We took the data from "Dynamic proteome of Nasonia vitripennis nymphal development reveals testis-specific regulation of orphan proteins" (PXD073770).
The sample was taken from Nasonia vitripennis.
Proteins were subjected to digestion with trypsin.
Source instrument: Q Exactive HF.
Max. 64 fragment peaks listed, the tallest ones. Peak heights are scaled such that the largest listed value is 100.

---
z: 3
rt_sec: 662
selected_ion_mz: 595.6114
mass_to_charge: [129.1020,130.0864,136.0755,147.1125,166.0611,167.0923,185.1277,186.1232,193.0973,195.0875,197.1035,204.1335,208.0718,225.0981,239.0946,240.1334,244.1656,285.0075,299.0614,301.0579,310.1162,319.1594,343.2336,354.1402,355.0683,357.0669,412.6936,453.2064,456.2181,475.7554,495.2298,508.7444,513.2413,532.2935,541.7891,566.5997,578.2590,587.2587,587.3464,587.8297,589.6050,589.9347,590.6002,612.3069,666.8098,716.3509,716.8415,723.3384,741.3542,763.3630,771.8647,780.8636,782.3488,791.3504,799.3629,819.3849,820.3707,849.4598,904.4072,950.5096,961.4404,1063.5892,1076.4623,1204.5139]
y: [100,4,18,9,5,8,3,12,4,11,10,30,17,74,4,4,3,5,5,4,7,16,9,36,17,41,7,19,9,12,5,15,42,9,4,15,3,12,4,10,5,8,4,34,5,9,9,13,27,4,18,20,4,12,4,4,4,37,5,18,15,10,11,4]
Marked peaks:
- 129.1020: y1-H2O
- 130.0864: y1-NH3
- 136.0755: Y immonium
- 147.1125: y1
- 167.0923: int(GH-CO)
- 186.1232: y2-H2O
- 195.0875: int(GH)
- 197.1035: a2
- 204.1335: y2
- 225.0981: b2
- 310.1162: int(GHD)
- 319.1594: y3
- 354.1402: b3
- 412.6936: b7++
- 453.2064: b4
- 456.2181: y4
- 495.2298: y5-H2O
- 513.2413: y5
- 566.5997: y15+++
- 578.2590: b10-H2O++
- 587.2587: b10++
- 589.6050: prec-H2O+++
- 589.9347: prec-NH3+++
- 612.3069: y6
- 666.8098: y12++
- 716.3509: y13++
- 723.3384: y7-H2O
- 741.3542: y7
- 771.8647: y14-H2O++
- 780.8636: y14++
- 782.3488: b14-H2O++
- 791.3504: b14++
- 904.4072: y8
- 961.4404: y9
- 1076.4623: y10
- 1204.5139: y11
Sequences that fit:
- SHEVKQDGYEVGHDGK	firm, 99%
Monoisotopic mass: 1783.8125 Da | Backbone bonds with an ion: 15 of 15 | Source protein: Serine/threonine-protein phosphatase 5 (100119577, A0A7M7J009) | Location: 418-433 | Residues the ladder does not order: none